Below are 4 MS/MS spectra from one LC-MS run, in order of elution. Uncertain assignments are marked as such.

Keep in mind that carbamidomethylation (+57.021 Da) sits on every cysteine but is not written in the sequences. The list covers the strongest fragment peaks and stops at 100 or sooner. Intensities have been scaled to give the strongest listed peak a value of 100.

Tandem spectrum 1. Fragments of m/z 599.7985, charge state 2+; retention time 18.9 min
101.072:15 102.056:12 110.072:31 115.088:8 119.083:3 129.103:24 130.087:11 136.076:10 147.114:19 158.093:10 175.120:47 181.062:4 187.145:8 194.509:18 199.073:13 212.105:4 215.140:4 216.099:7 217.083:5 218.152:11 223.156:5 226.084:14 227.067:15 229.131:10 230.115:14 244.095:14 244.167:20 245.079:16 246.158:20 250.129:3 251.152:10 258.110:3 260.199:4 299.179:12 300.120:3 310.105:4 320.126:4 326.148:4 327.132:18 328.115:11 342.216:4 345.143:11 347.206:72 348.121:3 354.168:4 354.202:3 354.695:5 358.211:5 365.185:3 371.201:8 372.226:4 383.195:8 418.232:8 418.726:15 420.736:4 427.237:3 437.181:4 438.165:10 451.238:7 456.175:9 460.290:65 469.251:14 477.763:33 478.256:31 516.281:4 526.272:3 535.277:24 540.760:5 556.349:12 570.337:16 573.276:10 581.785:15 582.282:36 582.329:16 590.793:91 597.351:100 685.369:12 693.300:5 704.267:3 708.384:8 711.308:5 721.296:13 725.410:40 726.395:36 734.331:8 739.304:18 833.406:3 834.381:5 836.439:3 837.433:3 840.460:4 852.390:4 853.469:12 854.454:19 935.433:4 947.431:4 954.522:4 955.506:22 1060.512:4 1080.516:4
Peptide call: ENTQ[Deamidated]QHITAR
Certainty: 70%
Competing matches: ENTQQ[Deamidated]HITAR [25%]
Too few site-determining ions to place the modification firmly.
Organism: Homo sapiens
Ion assignments (best match): 175.120: y1 +R | 246.158: y2 +A | 347.206: y3 +T | 460.290: y4 +I | 597.351: y5 +H | 299.179: y5(2+) | 725.410: y6 +Q | 854.454: y7 +Q[Deamidated] | 955.506: y8 +T | 478.256: y8(2+) | 535.277: y9(2+) +N | 244.095: b2 +EN | 345.143: b3 +T | 739.304: b6 +Q[Deamidated]QH | 852.390: b7 +I | 158.093: y1-NH3 | 229.131: y2-NH3 | 708.384: y6-NH3 | 354.202: y6-H2O(2+) | 354.695: y6-NH3(2+) | 836.439: y7-H2O | 837.433: y7-NH3 | 418.726: y7-H2O(2+) | 469.251: y8-H2O(2+) | 526.272: y9-H2O(2+) | 226.084: b2-H2O | 227.067: b2-NH3 | 327.132: b3-H2O | 328.115: b3-NH3 | 456.175: b4-H2O | 721.296: b6-H2O | 834.381: b7-H2O | 935.433: b8-H2O | 102.056: a1 | 216.099: a2 | 711.308: a6 | 590.793: p-H2O(2+) | 187.145: int IT-CO | 215.140: int IT | 223.156: int HI-CO | 230.115: int Q[Deamidated]Q-CO | 251.152: int HI | 258.110: int Q[Deamidated]Q | 101.072: Imm-Q | 110.072: Imm-H

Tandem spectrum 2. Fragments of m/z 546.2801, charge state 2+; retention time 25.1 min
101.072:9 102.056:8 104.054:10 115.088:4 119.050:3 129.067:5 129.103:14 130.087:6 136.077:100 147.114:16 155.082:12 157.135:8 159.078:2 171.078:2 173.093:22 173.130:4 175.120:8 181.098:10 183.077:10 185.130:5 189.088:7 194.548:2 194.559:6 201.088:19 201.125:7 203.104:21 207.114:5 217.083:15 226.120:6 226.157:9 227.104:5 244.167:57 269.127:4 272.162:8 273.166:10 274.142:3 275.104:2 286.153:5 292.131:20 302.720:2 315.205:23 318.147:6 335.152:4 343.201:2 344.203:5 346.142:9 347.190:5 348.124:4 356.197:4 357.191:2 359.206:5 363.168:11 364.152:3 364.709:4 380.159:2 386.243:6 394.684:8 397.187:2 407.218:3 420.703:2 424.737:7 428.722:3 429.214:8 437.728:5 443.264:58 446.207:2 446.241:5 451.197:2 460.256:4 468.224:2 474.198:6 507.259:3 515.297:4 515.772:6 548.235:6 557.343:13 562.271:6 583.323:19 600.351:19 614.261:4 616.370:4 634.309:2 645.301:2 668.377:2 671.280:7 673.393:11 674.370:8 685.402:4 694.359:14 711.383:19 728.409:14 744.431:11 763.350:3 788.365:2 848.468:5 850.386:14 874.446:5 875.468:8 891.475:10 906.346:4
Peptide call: EAYQR[Deamidated]GAAPK
Certainty: 99%
Matched intensity: 58%
Organism: Homo sapiens
Ion assignments: 147.114: y1 +K | 244.167: y2 +P | 315.205: y3 +A | 386.243: y4 +A | 443.264: y5 +G | 600.351: y6 +R[Deamidated] | 728.409: y7 +Q | 364.709: y7(2+) | 891.475: y8 +Y | 446.241: y8(2+) | 201.088: b2 +EA | 364.152: b3 +Y | 129.103: y1-H2O | 130.087: y1-NH3 | 226.157: y2-H2O | 583.323: y6-NH3 | 711.383: y7-NH3 | 356.197: y7-NH3(2+) | 874.446: y8-NH3 | 437.728: y8-NH3(2+) | 183.077: b2-H2O | 346.142: b3-H2O | 474.198: b4-H2O | 102.056: a1 | 173.093: a2 | 129.067: int GA | 286.153: int QR[Deamidated] | 292.131: int YQ | 357.191: int R[Deamidated]GAA | 363.168: int AYQ | 101.072: Imm-Q | 136.077: Imm-Y

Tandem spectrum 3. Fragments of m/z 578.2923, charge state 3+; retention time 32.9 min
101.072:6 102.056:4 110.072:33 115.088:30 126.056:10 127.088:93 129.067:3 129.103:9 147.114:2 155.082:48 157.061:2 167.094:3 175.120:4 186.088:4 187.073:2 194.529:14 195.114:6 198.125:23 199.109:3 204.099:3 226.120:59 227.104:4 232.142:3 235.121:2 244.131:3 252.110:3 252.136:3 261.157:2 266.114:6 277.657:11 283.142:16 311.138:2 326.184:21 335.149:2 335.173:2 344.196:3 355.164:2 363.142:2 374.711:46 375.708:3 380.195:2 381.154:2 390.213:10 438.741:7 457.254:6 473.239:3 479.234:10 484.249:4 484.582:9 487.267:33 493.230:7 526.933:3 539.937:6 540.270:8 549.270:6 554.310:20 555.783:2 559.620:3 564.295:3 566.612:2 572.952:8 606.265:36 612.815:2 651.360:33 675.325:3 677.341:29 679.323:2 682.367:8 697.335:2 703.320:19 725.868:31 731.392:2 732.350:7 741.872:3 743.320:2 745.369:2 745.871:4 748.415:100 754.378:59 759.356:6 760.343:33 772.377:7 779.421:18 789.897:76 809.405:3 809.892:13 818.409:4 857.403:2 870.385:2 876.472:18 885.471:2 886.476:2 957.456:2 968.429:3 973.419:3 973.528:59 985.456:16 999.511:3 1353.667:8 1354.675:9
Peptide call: PQGPPQ[Deamidated]QGGHPPPPQGR
Certainty: 85%
Competing matches: PQGPPQQ[Deamidated]GGHPPPPQGR [10%]
Too few site-determining ions to place the modification firmly.
Matched intensity: 62%
Organism: Homo sapiens
Ion assignments (best match): 175.120: y1 +R | 232.142: y2 +G | 457.254: y4 +PQ | 554.310: y5 +P | 277.657: y5(2+) | 651.360: y6 +P | 326.184: y6(2+) | 748.415: y7 +P | 374.711: y7(2+) | 885.471: y8 +H | 999.511: y10 +GG | 564.295: y11(2+) +Q | 1353.667: y13 +PQ[Deamidated] | 677.341: y13(2+) | 725.868: y14(2+) +P | 484.249: y14(3+) | 754.378: y15(2+) +G | 818.409: y16(2+) +Q | 226.120: b2 +PQ | 283.142: b3 +G | 380.195: b4 +P | 985.456: b10 | 493.230: b10(2+) | 731.392: y7-NH3 | 555.783: y11-NH3(2+) | 745.871: y15-NH3(2+) | 809.892: y16-NH3(2+) | 266.114: b3-NH3 | 968.429: b10-NH3 | 198.125: a2 | 957.456: a10 | 127.088: int GP-CO | 155.082: int GP | 186.088: int QG | 195.114: int PP | 199.109: int PQ[Deamidated]-CO | 227.104: int PQ[Deamidated] | 235.121: int HP | 252.110: int GGH | 252.136: int GPP | 355.164: int PQ[Deamidated]Q | 606.265: int PQ[Deamidated]QGGH | 101.072: Imm-Q | 110.072: Imm-H | 1354.675: y13 iso1

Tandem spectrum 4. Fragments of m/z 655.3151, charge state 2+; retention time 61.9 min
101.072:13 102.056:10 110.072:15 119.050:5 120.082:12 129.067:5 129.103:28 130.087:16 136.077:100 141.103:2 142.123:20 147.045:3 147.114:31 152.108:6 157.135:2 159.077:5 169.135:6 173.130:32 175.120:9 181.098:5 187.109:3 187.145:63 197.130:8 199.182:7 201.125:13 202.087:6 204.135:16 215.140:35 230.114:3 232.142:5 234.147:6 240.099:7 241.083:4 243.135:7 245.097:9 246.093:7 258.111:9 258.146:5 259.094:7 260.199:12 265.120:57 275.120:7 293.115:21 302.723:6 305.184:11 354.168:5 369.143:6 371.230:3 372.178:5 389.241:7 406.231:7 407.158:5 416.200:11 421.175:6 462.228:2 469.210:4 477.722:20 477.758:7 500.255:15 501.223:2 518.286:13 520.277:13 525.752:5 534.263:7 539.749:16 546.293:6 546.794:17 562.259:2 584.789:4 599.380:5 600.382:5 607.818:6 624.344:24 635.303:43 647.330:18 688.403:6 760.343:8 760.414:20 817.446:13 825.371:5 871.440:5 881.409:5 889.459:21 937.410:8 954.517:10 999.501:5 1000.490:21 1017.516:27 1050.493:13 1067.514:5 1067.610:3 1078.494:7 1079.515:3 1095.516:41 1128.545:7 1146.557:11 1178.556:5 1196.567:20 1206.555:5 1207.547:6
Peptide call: YQ[Deamidated]QELEEEIK
Certainty: 99%
Matched intensity: 39%
Organism: Homo sapiens
Ion assignments: 147.114: y1 +K | 260.199: y2 +I | 389.241: y3 +E | 518.286: y4 +E | 647.330: y5 +E | 760.414: y6 +L | 889.459: y7 +E | 1017.516: y8 +Q | 1146.557: y9 +Q[Deamidated] | 293.115: b2 +YQ[Deamidated] | 421.175: b3 +Q | 129.103: y1-H2O | 130.087: y1-NH3 | 371.230: y3-H2O | 871.440: y7-H2O | 999.501: y8-H2O | 1000.490: y8-NH3 | 500.255: y8-H2O(2+) | 1128.545: y9-H2O | 265.120: a2 | 354.168: int ELE-H2O | 372.178: int ELE | 501.223: int ELEE | 101.072: Imm-Q | 102.056: Imm-E | 136.077: Imm-Y

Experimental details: Sampled organism(s): Homo sapiens. Sample details: material: saliva; clinical group: healthy; fraction: 5. The digestion used trypsin. The fragmentation method was HCD.